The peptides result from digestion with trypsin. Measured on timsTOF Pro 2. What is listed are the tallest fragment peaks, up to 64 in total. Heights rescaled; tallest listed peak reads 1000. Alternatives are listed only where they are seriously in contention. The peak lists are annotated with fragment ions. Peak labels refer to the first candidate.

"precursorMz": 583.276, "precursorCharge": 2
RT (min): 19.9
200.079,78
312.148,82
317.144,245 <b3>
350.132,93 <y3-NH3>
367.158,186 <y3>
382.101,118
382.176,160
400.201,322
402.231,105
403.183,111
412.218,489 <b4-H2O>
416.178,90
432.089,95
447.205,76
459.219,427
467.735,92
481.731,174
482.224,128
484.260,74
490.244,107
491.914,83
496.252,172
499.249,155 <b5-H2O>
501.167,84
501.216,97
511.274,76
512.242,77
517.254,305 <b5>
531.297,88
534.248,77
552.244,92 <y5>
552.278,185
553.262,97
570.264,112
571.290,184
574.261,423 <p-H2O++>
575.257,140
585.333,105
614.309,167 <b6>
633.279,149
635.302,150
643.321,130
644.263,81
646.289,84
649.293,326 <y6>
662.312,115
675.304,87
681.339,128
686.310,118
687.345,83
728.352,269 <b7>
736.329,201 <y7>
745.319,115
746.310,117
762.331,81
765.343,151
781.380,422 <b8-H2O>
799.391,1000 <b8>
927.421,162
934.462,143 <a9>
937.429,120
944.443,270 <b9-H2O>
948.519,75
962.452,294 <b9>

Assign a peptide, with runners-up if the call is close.
TQSISPNAYQG, high

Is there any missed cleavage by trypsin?
No site was missed.

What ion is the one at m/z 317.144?
mz=317.144; ion=b3; description=the first 3 residues (TQS), charge 1+

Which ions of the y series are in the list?
y3, y5, y6 and y7.

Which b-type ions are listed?
b3, b5, b6, b7, b8 and b9.